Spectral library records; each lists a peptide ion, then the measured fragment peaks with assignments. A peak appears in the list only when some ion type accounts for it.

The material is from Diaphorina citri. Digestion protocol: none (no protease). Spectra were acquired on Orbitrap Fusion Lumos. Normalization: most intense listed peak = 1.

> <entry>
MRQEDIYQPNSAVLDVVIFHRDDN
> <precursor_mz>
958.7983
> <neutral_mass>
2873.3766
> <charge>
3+
101.071|0.11 immonium Q
102.055|0.05 immonium E
110.071|0.13 immonium H
120.081|0.09 immonium F
136.076|0.41 immonium Y
184.108|0.05 internal PN-CO
201.123|0.06 internal DI-CO
212.102|0.22 internal PN
229.118|0.04 internal DI
258.145|0.02 internal SAV
281.124|0.17 internal PNS-H2O
288.148|0.04 b2
292.128|0.08 internal YQ
299.134|0.21 internal PNS
328.187|0.07 internal VLD
370.171|0.14 internal PNSA
402.176|0.06 y6++
469.243|0.11 internal PNSAV
508.251|0.05 y8++
519.214|0.09 y4
532.744|0.04 b8++
545.249|0.05 b4
639.244|0.08 y5-NH3
656.272|0.16 y5
660.277|0.28 b5
673.295|0.07 b11-NH3++
681.811|0.08 b11++
708.324|0.06 b12-H2O++
708.816|0.07 b12-NH3++
717.328|0.05 b12++
766.861|0.05 b13++
773.360|0.35 b6
786.305|0.10 y6-NH3
803.343|0.29 y6
908.432|0.06 a7
916.418|0.27 y7
936.421|0.30 b7
998.472|0.09 y8-NH3
1015.493|0.25 y8
1036.489|0.17 a8
1047.458|0.02 b8-NH3
1064.482|1.00 b8
1097.526|0.10 y9-NH3
1114.566|0.15 y9
1212.574|0.11 y10-NH3
1229.592|0.25 y10
1275.573|0.05 b10
1325.642|0.10 y11-NH3
1342.675|0.20 y11
1424.705|0.02 y12-NH3
1433.641|0.08 b12
1441.742|0.07 y12
1532.699|0.04 b13
1760.822|0.04 b15
$$$$
Reliability: confident

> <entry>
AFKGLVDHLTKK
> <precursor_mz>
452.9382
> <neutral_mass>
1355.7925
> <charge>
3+
101.107|0.02 immonium K
110.071|0.25 immonium H
120.081|0.38 immonium F
129.102|1.00 y1-H2O
130.086|0.10 y1-NH3
143.117|0.06 internal GL-CO
147.113|0.15 y1
171.112|0.04 internal GL
186.124|0.02 internal KG
191.118|0.42 a2
219.112|0.05 b2
230.149|0.07 internal TK
251.149|0.04 internal HL
253.092|0.02 internal DH
257.197|0.03 y2-H2O
275.207|0.05 y2
276.171|0.06 internal FK
304.696|0.02 y5-H2O++
313.702|0.09 y5++
366.178|0.02 internal DHL
371.216|0.02 y6++
376.255|0.08 y3
380.237|0.06 y10+++
398.276|0.02 internal KGLV
404.230|0.02 b4
411.745|0.02 y7-H2O++
420.745|0.07 y7++
434.737|0.04 b8++
446.934|0.08 p-H2O+++
489.339|0.08 y4
496.798|0.12 y9-H2O++
505.803|0.35 y9++
517.313|0.02 b5
560.845|0.06 y10-H2O++
561.344|0.07 y10-H2O++ M+1
569.850|0.30 y10++
626.402|0.06 y5
643.388|0.04 y11++
731.408|0.06 b7
741.425|0.07 y6
840.495|0.04 y7
992.585|0.04 y9-H2O
1010.592|0.07 y9
$$$$
Reliability: confident

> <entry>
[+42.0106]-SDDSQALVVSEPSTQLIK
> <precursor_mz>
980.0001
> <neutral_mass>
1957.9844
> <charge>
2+
101.071|0.05 immonium Q
129.102|0.30 y1-H2O
130.087|0.04 y1-NH3
147.112|0.07 y1
185.093|0.04 internal PS
203.067|0.05 internal DS
216.099|0.05 internal SQ
227.066|0.08 b2-H2O
227.103|0.04 internal EP
231.060|0.10 internal DD
287.137|0.06 internal SQA
313.189|0.04 internal QAL
342.096|0.04 b3-H2O
360.103|0.25 b3
373.282|0.05 y3
414.197|0.10 internal PSTQ
429.125|0.13 b4-H2O
446.151|0.06 internal DDSQ
447.135|0.28 b4
527.284|0.12 internal PSTQL
557.182|0.20 b5-H2O
575.193|0.22 b5
628.218|0.13 b6-H2O
629.197|0.06 b6-NH3
640.368|0.07 internal PSTQLI
646.230|1.00 b6
759.315|0.21 b7
786.471|0.43 y7
897.509|0.04 y8-H2O
915.504|0.11 y8
1002.547|0.30 y9
1101.617|0.35 y10
1200.682|0.18 y11
1313.781|0.10 y12
$$$$
Reliability: confident

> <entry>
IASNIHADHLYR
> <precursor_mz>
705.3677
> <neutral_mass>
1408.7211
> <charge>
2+
110.071|0.49 immonium H
112.087|0.04 immonium R-NH3
136.076|0.51 immonium Y
157.134|0.13 a2
175.120|0.26 y1
185.129|0.26 b2
202.083|0.12 internal SN
272.164|0.08 b3
338.183|0.13 y2
368.195|0.07 b4-H2O
386.205|0.33 b4
456.228|0.34 y7++
499.290|0.11 b5
588.325|0.60 y4
613.304|0.63 y10++
639.818|0.08 y11-H2O++
648.831|0.36 y11++
696.359|0.21 p-H2O++
696.861|0.42 p-NH3++
703.366|0.27 y5
774.391|0.55 y6
893.443|0.09 y7-H2O
911.445|1.00 y7
1138.576|0.09 y9
1225.620|0.09 y10
$$$$
Reliability: confident

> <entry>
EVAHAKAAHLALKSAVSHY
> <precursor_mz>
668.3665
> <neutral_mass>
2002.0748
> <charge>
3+
110.071|0.60 immonium H
136.075|0.12 immonium Y
182.082|0.07 y1
201.123|0.41 a2
209.103|0.22 internal AH
211.109|0.06 b2-H2O
225.098|0.12 internal SH
229.118|0.20 b2
280.142|0.06 internal AHA
319.139|0.41 y2
406.172|0.29 y3
409.219|0.12 a4
419.202|0.10 b4-H2O
437.212|0.24 b4
449.238|0.18 b9-H2O++
458.243|0.17 b9++
488.271|0.07 y9++
490.245|0.06 b5-H2O
505.240|0.07 y4
505.780|0.31 b10-H2O++
508.245|0.13 b5
514.785|0.31 b10++
541.299|0.29 b11-H2O++
544.807|0.11 y10++
550.304|0.45 b11++
568.649|0.31 y16+++
576.276|0.12 y5
592.331|0.41 y17+++
592.667|0.53 y17+++ M+1
597.840|0.15 b12-H2O++
606.846|0.29 b12++
613.342|0.07 y11++
648.859|0.06 y12++
662.363|1.00 p-H2O+++
670.894|0.12 b13++
684.374|0.12 y13++
748.422|0.23 y14++
775.436|0.07 y15-NH3++
783.942|0.34 y15++
790.463|0.06 b16-H2O++
791.404|0.37 y7
799.466|0.10 b16++
833.974|0.11 b17-H2O++
842.973|0.16 b17++
852.471|0.15 y16++
887.986|0.14 y17++
888.491|0.22 y17++ M+1
904.485|0.28 y8
915.482|0.08 b9
975.524|0.38 y9
1028.573|0.06 b10
1088.602|0.10 y10
$$$$
Reliability: confident